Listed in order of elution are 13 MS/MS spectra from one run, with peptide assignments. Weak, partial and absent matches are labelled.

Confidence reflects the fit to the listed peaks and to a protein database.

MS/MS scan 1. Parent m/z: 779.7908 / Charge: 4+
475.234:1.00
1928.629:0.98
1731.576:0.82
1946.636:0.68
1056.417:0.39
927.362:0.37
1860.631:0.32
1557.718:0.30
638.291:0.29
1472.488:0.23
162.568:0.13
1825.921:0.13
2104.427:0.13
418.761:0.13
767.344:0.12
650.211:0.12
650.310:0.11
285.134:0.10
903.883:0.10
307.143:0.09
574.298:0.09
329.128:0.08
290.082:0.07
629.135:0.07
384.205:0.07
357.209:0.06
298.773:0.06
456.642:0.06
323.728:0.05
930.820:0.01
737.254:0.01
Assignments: 475.234 y4; 1731.576 b15; 1056.417 y8; 927.362 y7; 1860.631 b16; 638.291 y5; 1472.488 b12; 767.344 y6; 285.134 b2; 307.143 y2; 329.128 int. PAC[Carbamidomethyl]; 290.082 int. EC[Carbamidomethyl]; 384.205 b3; 930.820 b16++
Plausible peptides:
1) HFVC[Carbamidomethyl]DHDNDC[Carbamidomethyl]GDGSDESLEC[Carbamidomethyl]EYPAC[Carbamidomethyl]K	90%

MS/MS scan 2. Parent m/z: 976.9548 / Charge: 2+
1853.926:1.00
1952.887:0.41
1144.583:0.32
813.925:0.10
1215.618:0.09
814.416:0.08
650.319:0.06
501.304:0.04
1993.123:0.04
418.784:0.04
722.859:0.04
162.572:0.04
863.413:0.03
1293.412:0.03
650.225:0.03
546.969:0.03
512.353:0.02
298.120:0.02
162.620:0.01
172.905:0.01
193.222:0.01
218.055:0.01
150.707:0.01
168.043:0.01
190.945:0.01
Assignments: 1144.583 y11; 813.925 y16-H3PO4++; 1215.618 y12; 501.304 y5; 722.859 y14++; 298.120 b3-H3PO4
Plausible peptides:
1) MPS[Phospho]ITQAPSDKSEPVSAK	85%
2) MPSIT[Phospho]QAPSDKSEPVSAK	5%
Same sequence; the site is what is uncertain.

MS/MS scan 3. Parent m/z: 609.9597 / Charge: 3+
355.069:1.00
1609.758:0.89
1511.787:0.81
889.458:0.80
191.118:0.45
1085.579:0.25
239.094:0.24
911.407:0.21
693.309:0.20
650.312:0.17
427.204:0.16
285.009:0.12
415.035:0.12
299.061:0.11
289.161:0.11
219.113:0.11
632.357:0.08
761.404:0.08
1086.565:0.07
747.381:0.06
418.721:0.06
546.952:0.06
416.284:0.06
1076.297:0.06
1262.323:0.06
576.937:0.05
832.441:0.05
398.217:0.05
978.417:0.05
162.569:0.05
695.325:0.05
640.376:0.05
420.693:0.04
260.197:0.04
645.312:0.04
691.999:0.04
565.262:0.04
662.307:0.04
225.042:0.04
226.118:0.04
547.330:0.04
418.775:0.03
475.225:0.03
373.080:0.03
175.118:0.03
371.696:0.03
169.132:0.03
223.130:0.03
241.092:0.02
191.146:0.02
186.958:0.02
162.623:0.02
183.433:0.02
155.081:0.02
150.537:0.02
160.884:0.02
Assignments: 1609.758 y16; 1511.787 y16-H3PO4; 889.458 y9; 191.118 a2; 1085.579 y11; 219.113 b2; 632.357 y6; 761.404 y7; 416.284 y4; 832.441 y8; 978.417 b10-H2O; 260.197 y2; 645.312 b7-H3PO4
Plausible peptides:
1) AFGGRSS[Phospho]PVGAESEGVIK	70%
2) AFGGRS[Phospho]SPVGAESEGVIK	20%
Same sequence; the site is what is uncertain.

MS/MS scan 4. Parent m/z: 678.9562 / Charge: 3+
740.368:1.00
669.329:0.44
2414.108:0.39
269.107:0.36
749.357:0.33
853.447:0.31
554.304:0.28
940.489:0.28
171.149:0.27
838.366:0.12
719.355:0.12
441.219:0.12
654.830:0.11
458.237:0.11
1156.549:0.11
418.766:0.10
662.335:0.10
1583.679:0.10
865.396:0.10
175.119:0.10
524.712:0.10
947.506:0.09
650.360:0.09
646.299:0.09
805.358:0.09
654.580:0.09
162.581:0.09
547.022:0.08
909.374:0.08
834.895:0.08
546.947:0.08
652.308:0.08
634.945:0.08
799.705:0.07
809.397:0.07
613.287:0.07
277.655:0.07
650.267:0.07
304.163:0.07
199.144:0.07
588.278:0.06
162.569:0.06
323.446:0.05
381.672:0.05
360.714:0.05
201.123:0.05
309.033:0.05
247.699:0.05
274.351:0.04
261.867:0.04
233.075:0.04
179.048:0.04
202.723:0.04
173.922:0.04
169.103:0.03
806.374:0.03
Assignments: 740.368 y6; 669.329 y5; 269.107 b2; 853.447 y7; 554.304 y4; 940.489 y8; 441.219 y3; 1156.549 y10; 175.119 y1; 646.299 precursor-H3PO4+++; 834.895 y16-H3PO4++; 652.308 y5-NH3; 613.287 y11-H3PO4++; 277.655 y4++; 304.163 y2; 201.123 int. LS; 806.374 y15-H3PO4++
Plausible peptides:
1) MHGDLSAS[Phospho]DTSLADLHER	75%
2) MHGDLS[Phospho]ASDTSLADLHER	20%
Same sequence; the site is what is uncertain.

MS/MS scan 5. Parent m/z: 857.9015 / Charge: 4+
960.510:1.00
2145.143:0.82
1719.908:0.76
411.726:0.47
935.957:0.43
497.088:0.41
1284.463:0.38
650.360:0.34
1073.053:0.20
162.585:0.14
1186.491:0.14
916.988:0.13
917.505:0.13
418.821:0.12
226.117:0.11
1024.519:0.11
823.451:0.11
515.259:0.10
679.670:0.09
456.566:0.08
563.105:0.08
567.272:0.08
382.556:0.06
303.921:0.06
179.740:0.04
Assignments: 960.510 y17++; 2145.143 y19; 1719.908 y15; 411.726 y7++; 1284.463 b11; 1073.053 y19++; 1186.491 b11-H3PO4; 916.988 y16++; 226.117 b2-H2O; 515.259 y4
Plausible peptides:
1) DKKGS[Phospho]DEEEADPQSLSTVRPEEVPPIPENR	60%

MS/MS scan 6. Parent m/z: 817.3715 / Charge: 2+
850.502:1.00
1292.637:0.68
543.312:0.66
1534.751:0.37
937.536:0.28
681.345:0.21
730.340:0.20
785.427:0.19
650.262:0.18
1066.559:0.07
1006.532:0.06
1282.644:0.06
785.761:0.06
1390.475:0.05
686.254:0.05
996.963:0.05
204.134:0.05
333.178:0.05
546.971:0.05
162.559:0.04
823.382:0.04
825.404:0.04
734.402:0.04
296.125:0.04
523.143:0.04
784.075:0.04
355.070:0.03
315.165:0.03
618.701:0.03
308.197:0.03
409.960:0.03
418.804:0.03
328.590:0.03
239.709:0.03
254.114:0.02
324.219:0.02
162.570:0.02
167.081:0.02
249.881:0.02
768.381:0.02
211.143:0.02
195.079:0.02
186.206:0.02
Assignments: 850.502 y8; 543.312 y5; 937.536 y9; 681.345 y13-H3PO4++; 730.340 y13++; 686.254 b7-H3PO4; 204.134 y2; 333.178 y3; 523.143 int. PS[Phospho]EE; 315.165 y3-H2O; 308.197 int. PPL; 254.114 b3-H2O; 768.381 precursor-H3PO4++; 211.143 int. PL
Plausible peptides:
1) SSPS[Phospho]EESPPLPLEGK	80%
2) S[Phospho]SPSEESPPLPLEGK	10%
3) SS[Phospho]PSEESPPLPLEGK	10%
Same sequence; the site is what is uncertain.

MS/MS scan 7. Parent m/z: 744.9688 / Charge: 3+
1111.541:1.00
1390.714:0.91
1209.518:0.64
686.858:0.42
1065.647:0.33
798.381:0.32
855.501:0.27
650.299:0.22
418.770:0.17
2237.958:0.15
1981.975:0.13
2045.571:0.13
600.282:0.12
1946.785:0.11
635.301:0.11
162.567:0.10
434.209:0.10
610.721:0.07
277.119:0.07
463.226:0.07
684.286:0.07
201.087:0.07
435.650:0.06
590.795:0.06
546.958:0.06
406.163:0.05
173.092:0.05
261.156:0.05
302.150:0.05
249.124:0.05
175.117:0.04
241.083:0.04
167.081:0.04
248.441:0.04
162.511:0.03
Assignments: 1111.541 y11-H3PO4; 1209.518 y11; 798.381 y8; 600.282 y6; 635.301 y13-H3PO4++; 434.209 y9-H3PO4++; 277.119 int. FE; 463.226 y5; 684.286 y13++; 201.087 b2; 406.163 int. FEE; 173.092 a2; 249.124 int. FE-CO; 175.117 y1
Plausible peptides:
1) EAFEEMESAPFS[Phospho]PTHSSGGR	90%

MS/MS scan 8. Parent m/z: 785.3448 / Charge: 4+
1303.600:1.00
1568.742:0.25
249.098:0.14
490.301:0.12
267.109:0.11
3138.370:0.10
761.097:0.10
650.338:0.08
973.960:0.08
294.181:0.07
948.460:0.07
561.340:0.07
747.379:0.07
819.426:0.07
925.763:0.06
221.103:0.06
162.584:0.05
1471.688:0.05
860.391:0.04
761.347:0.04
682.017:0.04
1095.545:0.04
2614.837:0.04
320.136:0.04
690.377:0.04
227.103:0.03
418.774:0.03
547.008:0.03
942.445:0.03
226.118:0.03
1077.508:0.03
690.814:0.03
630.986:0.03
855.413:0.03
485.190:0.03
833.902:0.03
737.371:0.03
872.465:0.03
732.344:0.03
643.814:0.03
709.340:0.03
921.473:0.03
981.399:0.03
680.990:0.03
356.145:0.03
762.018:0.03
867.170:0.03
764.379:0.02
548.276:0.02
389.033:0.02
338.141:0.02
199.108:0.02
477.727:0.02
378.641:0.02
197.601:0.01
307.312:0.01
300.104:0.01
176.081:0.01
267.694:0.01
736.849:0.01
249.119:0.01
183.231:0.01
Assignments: 1303.600 y11; 249.098 b2-H2O; 490.301 y4; 267.109 b2; 3138.370 precursor; 294.181 y2; 948.460 y8; 561.340 y5; 819.426 y7; 320.136 b3-H2O; 690.377 y6; 227.103 int. PE; 226.118 b4++; 1077.508 y9; 485.190 int. PEEE; 921.473 y16-H3PO4++; 356.145 int. PEE; 764.379 y13-NH3++; 338.141 b3; 199.108 int. PE-CO
Plausible peptides:
1) EHALS[Phospho]HISDES[Phospho]LDKIPEEEEEAPVFK	45%
2) EHALSHIS[Phospho]DES[Phospho]LDKIPEEEEEAPVFK	25%
3) EHALS[Phospho]HIS[Phospho]DESLDKIPEEEEEAPVFK	15%
Same sequence; the site is what is uncertain.

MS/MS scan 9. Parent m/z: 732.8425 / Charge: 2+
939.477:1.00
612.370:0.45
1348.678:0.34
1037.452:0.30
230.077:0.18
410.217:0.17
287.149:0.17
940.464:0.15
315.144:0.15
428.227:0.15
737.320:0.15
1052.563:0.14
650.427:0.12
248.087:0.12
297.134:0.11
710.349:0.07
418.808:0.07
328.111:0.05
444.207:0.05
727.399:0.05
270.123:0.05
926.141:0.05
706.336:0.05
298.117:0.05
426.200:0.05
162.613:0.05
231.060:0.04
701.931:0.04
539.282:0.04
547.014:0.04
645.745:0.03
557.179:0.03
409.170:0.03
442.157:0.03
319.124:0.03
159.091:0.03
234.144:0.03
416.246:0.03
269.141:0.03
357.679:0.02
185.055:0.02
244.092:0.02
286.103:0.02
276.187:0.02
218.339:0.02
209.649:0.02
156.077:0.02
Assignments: 939.477 y9-H3PO4; 612.370 y6-H3PO4; 1037.452 y9; 410.217 b3-H2O; 287.149 a2; 315.144 b2; 428.227 b3; 737.320 b6-H2O; 1052.563 y10-H3PO4; 297.134 b2-H2O; 710.349 y6; 328.111 int. PDD; 727.399 y7-H3PO4; 298.117 b2-NH3; 231.060 int. DD; 159.091 immonium W; 234.144 y2; 416.246 y4-H3PO4
Plausible peptides:
1) QWLPDDPVS[Phospho]LSK	80%
2) QWLPDDPVSLS[Phospho]K	15%
Same sequence; the site is what is uncertain.

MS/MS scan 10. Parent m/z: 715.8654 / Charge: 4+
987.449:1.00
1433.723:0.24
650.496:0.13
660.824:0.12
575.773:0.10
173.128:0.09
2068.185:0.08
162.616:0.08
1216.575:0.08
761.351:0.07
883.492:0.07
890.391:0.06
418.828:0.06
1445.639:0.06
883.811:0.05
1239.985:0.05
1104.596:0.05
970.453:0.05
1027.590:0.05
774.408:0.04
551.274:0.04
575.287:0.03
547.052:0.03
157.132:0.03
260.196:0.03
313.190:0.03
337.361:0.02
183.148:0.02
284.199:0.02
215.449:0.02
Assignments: 987.449 y8; 1433.723 b12; 761.351 y6; 890.391 y7; 575.287 y4; 183.148 a2
Plausible peptides:
1) IPLIRS[Phospho]QNNFVAIVDLPEGEHQYK	60%

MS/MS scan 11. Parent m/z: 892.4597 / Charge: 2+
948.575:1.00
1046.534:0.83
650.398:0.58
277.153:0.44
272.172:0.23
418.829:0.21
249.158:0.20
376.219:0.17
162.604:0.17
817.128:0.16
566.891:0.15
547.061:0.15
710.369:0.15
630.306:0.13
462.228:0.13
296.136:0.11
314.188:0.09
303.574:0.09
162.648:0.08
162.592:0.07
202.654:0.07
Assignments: 948.575 y9-H3PO4; 1046.534 y9; 277.153 b2; 272.172 y2; 249.158 a2; 376.219 b3
Plausible peptides:
1) YLVAQYPIVGQIS[Phospho]PR	90%

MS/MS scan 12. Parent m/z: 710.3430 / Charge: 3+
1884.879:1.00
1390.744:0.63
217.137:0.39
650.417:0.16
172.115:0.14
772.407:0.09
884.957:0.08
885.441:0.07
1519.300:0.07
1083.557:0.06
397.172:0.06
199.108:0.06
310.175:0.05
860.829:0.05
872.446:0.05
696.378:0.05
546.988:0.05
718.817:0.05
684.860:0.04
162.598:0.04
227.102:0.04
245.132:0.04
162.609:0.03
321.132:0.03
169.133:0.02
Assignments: 1884.879 y15; 1390.744 y11; 217.137 a2; 1083.557 y8; 199.108 int. PE-CO; 310.175 y2; 227.102 int. PE; 245.132 b2
Plausible peptides:
1) MLPETS[Phospho]PPLHYNVFLYK	80%
2) MLPET[Phospho]SPPLHYNVFLYK	5%
Same sequence; the site is what is uncertain.

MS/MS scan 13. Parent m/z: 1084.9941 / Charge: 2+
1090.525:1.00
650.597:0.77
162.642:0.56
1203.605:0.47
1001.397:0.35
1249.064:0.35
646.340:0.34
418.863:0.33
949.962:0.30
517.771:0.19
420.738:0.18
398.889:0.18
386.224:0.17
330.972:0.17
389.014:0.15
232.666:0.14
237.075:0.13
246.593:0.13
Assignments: 1090.525 y10; 1203.605 y11; 646.340 y6; 949.962 y18-H3PO4++
Plausible peptides:
1) TAS[Phospho]PSEEALIEDSISDSPLK	45%
2) TASPS[Phospho]EEALIEDSISDSPLK	10%
Same sequence; the site is what is uncertain.

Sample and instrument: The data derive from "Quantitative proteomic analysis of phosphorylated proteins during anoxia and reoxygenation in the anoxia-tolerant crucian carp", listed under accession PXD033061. Organism of origin: Carassius carassius. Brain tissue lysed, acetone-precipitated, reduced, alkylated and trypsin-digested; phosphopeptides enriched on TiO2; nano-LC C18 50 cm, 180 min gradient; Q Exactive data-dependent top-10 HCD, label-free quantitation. Sample details: material: brain; extract: phosphopeptides (TiO2 enrichment). The digest was prepared with trypsin. Data were collected on Q Exactive.